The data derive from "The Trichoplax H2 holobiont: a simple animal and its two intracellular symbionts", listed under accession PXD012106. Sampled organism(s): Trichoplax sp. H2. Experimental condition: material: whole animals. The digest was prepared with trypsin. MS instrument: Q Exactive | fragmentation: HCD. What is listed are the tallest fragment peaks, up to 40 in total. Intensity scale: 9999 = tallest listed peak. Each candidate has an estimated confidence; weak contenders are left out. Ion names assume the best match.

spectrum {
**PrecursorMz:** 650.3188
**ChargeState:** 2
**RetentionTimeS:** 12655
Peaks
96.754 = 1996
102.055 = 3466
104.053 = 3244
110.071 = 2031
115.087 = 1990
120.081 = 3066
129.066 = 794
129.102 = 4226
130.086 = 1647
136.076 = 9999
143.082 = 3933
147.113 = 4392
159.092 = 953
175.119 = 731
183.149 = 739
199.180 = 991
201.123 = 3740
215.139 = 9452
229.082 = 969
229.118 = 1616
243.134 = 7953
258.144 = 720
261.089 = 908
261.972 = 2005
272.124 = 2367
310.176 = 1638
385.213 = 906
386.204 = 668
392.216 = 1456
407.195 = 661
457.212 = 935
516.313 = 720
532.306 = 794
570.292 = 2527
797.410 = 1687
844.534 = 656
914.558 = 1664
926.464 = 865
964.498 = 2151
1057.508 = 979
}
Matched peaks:
  147.113 y1+
  310.176 y2+
  457.212 y3+
  570.292 y4+
  926.464 y7+
  1057.508 y8+
  243.134 b2+
  129.102 y1-H2O+
  130.086 y1-NH3+
  215.139 a2+
  261.089 int. EM
  102.055 E immonium
  104.053 M immonium
  136.076 Y immonium
ID: IEMENIIM[Oxidation]YK (99%)
Chemical formula: C57H94N12O18S2; Theoretical neutral mass: 1298.6250 Da; Matched intensity: 57%; Cleavages seen: 6 of 9; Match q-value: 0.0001; From protein: Protein disulfide-isomerase (TRIADDRAFT_52862, B3RMN2); Location: 179-188; Order not fixed by the main ion series: I1-E2, E4-I6